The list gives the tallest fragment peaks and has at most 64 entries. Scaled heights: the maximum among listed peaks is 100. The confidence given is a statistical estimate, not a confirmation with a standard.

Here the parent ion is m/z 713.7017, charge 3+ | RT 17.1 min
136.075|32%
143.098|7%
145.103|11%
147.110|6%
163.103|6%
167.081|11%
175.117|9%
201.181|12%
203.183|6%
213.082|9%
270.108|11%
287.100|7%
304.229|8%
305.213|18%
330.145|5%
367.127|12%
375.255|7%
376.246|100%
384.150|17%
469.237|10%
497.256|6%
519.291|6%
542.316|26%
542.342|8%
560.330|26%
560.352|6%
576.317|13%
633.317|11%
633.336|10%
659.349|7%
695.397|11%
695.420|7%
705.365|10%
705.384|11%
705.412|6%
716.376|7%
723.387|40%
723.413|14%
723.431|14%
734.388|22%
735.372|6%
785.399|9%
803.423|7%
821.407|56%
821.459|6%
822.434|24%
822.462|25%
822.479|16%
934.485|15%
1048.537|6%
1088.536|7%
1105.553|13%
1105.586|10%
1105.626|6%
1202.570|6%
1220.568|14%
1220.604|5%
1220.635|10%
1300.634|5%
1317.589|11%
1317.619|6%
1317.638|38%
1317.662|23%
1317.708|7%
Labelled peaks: 175.117 is y1; 519.291 is y5; 576.317 is y6; 633.336 is y7; 734.388 is y8; 821.407 is y9; 934.485 is y10; 1048.537 is y11; 1105.553 is y12; 1220.604 is y13; 1317.638 is y14; 376.246 is b1; 560.330 is b3; 723.387 is b4; 822.462 is b5; 716.376 is y8-18; 1088.536 is y12-17; 1202.570 is y13-18; 1300.634 is y14-17; 542.316 is b3-18; 705.384 is b4-18; 695.397 is a4; 270.108 is int. PN(+0.98)G; 384.150 is int. PN(+0.98)GN; 136.075 is imm Y; 305.213 is tag ion
Potential peptides: {"(+304.21)-APSYVPN(+0.98)GNLSTGGSVTGR": "probable"}
Modifications: an iTRAQ 8-plex tag on the N-terminus and deamidation on N7
Formula: C84[13C]7H147N26[15N]O32
Calculated monoisotopic mass: 2138.0911 Da
Error: -3.6 ppm
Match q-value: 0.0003
Neutral mass: 2138.083 Da
Stretches of unproven order: P2-S3, S15-G18

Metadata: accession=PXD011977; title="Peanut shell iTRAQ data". The analysed material came from Arachis hypogaea. Cleaved with trypsin. The experiment used TripleTOF 5600 as its mass spectrometer.